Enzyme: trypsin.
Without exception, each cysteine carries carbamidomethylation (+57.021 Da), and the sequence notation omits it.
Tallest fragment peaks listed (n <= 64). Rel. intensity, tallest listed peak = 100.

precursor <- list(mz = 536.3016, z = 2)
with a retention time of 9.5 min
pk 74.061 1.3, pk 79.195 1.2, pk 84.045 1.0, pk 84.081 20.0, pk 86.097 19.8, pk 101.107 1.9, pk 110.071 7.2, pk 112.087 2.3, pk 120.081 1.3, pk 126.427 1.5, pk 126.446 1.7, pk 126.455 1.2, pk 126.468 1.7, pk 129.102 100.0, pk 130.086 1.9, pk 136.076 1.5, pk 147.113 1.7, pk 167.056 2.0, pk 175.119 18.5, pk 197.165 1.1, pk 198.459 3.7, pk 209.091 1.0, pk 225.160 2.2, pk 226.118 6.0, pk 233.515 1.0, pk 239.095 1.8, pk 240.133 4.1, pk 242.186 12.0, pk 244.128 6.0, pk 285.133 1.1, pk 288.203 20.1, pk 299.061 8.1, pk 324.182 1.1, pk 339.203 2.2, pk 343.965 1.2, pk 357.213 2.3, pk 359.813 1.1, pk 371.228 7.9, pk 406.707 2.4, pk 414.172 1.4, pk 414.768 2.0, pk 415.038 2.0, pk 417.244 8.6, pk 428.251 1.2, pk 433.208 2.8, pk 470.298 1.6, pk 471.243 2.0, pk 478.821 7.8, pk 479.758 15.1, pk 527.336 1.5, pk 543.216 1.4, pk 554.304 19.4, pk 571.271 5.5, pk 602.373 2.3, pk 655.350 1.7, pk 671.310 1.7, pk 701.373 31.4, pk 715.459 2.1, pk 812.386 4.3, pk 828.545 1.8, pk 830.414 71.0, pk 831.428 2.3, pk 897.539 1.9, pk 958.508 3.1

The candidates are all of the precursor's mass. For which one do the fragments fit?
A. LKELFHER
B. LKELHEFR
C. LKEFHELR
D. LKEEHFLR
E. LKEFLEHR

C, i.e. LKEFHELR.

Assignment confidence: secure
Peak identities: y6 830.414 | y5 701.373 | y2 288.203 | K-NH3 immonium 84.081 | L/I immonium 86.097 | y4 554.304 | y1 175.119 | y7^2 479.758 | b2 242.186 | y3 417.244 | b3 371.228 | H immonium 110.071 | y7 958.508 | y6-H2O^2 406.707 | R-NH3 immonium 112.087 | b2-NH3 225.160 | y7-NH3^2 471.243 | K immonium 101.107 | b5 655.350 | internal-EFHE 543.216 | F immonium 120.081 | internal-FH 285.133 | E-H2O immonium 84.045
Further peaks fit a co-eluting peptide: DKLIATVRR [z=2] - b2 244.128 | b3 357.213 | b4 470.298 | y5 602.373 | y6 715.459 | y7 828.545